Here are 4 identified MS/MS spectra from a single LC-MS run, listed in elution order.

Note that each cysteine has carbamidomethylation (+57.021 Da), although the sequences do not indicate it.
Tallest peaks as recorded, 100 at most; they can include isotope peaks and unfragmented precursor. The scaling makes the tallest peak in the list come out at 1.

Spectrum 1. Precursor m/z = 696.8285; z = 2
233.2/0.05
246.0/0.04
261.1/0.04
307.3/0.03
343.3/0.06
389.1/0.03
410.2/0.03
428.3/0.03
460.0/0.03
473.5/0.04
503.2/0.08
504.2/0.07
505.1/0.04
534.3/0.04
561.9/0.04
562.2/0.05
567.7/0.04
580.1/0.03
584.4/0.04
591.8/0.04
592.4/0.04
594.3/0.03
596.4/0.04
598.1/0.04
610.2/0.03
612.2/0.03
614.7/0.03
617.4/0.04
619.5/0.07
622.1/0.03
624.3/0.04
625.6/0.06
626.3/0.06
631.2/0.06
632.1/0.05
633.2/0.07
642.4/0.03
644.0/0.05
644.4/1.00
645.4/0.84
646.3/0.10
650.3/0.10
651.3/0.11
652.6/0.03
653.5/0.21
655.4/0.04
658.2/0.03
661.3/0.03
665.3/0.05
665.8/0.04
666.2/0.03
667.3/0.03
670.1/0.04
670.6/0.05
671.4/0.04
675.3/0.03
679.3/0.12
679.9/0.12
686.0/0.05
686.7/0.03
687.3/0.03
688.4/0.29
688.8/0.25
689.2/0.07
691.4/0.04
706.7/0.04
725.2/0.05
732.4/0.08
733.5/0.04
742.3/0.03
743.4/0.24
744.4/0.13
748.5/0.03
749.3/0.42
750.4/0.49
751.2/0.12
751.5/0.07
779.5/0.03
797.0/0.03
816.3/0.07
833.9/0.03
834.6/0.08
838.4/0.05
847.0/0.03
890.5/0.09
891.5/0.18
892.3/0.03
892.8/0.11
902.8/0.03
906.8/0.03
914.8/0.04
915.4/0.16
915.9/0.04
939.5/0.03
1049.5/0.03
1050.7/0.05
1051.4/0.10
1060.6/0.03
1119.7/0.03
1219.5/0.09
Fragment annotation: 644.4 y6, 749.3 b7, 743.4 y7, 915.4 b9-H2O, 744.4 y7 isotope, 650.3 b6, 1219.5 y11-NH3, 890.5 y8, 732.4 b7-NH3, 503.2 b5, 343.3 b4, 626.3 y6-H2O, 733.5 b7-NH3 isotope
What it could be:
- GVDACFVPSDAVR, 99%
Elemental formula: C59H93N17O20S; Monoisotopic mass: 1391.6503 Da; Error: -5.7 ppm

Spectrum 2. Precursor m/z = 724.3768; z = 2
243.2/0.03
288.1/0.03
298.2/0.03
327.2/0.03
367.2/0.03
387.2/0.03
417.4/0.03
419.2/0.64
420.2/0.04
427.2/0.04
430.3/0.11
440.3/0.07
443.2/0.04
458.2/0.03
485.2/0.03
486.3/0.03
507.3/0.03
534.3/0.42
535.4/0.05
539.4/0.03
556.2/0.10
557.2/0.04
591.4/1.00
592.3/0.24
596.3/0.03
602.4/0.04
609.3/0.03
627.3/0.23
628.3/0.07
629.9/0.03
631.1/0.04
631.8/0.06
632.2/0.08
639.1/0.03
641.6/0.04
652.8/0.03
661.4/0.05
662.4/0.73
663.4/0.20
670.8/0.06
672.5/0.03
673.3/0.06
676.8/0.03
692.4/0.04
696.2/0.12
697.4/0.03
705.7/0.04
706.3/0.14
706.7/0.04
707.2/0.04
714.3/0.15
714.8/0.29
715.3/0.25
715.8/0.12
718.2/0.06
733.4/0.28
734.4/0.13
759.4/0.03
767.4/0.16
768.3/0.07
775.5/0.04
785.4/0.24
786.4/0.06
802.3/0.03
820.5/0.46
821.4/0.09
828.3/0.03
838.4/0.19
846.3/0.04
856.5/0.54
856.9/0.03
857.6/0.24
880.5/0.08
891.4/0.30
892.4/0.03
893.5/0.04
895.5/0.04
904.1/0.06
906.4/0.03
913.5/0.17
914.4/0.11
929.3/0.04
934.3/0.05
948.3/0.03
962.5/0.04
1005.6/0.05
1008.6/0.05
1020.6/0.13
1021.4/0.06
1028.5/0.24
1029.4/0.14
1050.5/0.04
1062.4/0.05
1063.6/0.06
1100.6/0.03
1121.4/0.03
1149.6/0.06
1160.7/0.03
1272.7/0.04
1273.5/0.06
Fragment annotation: 820.5 y7, 891.4 y8, 715.3 prec-H2O++, 821.4 y7 isotope, 673.3 y6, 1273.5 b13, 1063.6 y10, 775.5 b8, 602.4 y5, 846.3 b9, 962.5 y9, 1160.7 b12, 367.2 b4-H2O, 417.4 y3, 288.1 y2, 539.4 b6-H2O, 892.4 y8 isotope
What it could be:
- AAELTAAFANAELR, 90%
Elemental formula: C63H102N18O21; Monoisotopic mass: 1446.7467 Da; Error: -5.3 ppm

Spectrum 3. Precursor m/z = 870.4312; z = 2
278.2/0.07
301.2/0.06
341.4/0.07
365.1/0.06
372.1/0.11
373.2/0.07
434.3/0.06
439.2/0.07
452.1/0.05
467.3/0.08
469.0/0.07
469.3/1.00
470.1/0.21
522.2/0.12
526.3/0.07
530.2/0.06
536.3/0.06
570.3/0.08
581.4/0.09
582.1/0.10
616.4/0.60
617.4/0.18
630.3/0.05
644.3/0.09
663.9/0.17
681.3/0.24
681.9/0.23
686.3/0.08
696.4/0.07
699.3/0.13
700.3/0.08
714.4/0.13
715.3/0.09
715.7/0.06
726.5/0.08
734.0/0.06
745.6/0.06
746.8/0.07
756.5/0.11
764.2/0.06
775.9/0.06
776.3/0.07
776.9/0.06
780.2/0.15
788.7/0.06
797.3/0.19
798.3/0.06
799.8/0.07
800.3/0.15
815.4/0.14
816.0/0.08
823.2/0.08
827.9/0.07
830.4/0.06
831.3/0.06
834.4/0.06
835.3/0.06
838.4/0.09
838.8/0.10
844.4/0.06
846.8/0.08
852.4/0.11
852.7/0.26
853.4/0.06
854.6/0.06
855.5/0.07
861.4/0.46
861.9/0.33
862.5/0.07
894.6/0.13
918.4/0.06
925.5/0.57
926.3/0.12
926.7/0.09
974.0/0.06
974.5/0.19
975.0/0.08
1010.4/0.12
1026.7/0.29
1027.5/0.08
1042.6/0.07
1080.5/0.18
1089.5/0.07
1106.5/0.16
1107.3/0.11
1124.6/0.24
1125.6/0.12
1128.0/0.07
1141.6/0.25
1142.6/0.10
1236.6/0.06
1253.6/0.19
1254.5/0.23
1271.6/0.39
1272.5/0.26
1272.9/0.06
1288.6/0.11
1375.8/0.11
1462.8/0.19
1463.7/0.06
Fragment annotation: 469.3 y4, 616.4 y5, 925.5 y8, 861.4 prec-H2O++, 1271.6 b11, 1026.7 y9, 1272.5 b11 isotope, 1141.6 y10, 1124.6 b10 or y10-NH3, 1254.5 b11-NH3, 470.1 y4 isotope, 1253.6 b11-H2O, 797.3 b7-H2O, 1462.8 y13, 617.4 y5 isotope, 1106.5 b10-H2O, 815.4 b7, 714.4 b6, 1107.3 b10-H2O isotope, 1375.8 y12, 372.1 y3, 1288.6 y11, 1142.6 y10 isotope, 581.4 b5-H2O, 1027.5 y9 isotope, 686.3 a6, 696.4 b6-H2O, 278.2 b2, 434.3 b4-H2O, 365.1 b3, 1463.7 y13 isotope, 452.1 b4
What it could be:
- YNSSFDTPIVFPPQK, 99%
Elemental formula: C82H118N18O24; Monoisotopic mass: 1738.8566 Da; Error: -5.0 ppm

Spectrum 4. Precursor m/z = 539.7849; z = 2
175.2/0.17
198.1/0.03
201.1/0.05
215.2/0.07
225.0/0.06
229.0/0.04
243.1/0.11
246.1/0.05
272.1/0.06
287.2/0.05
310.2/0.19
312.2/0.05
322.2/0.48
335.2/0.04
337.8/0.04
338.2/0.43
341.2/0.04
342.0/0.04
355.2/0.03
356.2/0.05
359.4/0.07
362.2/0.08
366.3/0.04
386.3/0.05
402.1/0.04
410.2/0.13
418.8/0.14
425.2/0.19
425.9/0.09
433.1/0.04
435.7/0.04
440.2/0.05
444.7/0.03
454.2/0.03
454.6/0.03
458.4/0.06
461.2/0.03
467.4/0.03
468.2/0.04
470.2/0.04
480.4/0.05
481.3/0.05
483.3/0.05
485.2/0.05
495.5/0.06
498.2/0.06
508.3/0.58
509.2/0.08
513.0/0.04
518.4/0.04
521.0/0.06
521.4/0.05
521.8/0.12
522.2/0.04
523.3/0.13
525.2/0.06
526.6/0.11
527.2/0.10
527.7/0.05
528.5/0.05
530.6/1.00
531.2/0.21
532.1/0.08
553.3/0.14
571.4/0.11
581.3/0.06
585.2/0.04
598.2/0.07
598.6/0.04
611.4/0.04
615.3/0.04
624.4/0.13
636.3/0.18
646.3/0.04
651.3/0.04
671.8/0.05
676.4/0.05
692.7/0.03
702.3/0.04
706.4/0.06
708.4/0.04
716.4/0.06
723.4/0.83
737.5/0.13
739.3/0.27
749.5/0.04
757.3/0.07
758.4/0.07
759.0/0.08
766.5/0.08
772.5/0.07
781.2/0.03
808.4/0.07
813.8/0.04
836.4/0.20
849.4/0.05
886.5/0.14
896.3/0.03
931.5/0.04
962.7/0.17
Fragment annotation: 530.6 prec-H2O++, 723.4 y5, 508.3 y3, 322.2 y2, 338.2 b3-H2O, 836.4 y6, 425.2 b4-H2O, 636.3 y4, 175.2 y1, 553.3 b5-H2O, 418.8 y6++, 886.5 b7-H2O, 571.4 b5, 243.1 b2, 362.2 y5++, 509.2 y3 isotope, 215.2 a2, 757.3 b6, 706.4 y5-NH3, 356.2 b3, 931.5 y7-H2O
What it could be:
- ELISQWFR, 99%
Elemental formula: C51H75N13O13; Monoisotopic mass: 1077.5607 Da; Error: -5.1 ppm

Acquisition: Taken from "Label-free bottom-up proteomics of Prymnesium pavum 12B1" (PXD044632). The sample derives from Prymnesium parvum. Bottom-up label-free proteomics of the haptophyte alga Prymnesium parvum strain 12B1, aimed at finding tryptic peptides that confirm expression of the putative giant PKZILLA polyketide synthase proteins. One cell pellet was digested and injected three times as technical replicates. Conditions of this sample: strain: 12B1; material: lyophilized cell pellet; extract: tryptic peptides (urea/SDS lysate). Proteins were proteolysed with trypsin. For these measurements the instrument was Orbitrap Fusion and fragmentation was done by CID. Fragment m/z values are accurate only to about 0.5.